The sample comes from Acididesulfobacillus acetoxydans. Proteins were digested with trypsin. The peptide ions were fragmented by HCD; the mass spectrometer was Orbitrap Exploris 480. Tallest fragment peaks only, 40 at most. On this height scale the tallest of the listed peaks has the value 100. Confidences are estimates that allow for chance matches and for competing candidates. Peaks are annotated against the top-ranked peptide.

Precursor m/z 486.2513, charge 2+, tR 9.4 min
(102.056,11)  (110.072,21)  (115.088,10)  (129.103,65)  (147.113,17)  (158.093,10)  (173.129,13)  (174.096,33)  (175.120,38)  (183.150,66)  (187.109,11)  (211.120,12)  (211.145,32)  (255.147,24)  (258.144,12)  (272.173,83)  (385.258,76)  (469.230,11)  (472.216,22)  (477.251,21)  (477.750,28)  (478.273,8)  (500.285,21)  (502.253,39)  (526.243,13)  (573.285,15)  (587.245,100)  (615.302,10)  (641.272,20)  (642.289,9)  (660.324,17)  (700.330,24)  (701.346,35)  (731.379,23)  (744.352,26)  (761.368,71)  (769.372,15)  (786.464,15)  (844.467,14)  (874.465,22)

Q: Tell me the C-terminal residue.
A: The residue is arginine (R).

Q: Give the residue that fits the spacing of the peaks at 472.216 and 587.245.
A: Gap 115.029: aspartate (D), residue mass 115.027.

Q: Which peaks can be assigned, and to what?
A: y1 at 175.120, y2 at 272.173, y3 at 385.258, y4 at 500.285, y6 at 744.352, b4 at 472.216, b5 at 587.245, b6 at 700.330, y1-NH3 at 158.093, y2-NH3 at 255.147, b2-NH3 at 211.120, internal-LP-CO at 183.150, internal-LP at 211.145, immonium E at 102.056

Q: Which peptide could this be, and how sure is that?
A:
- AREDDLPR | 0.99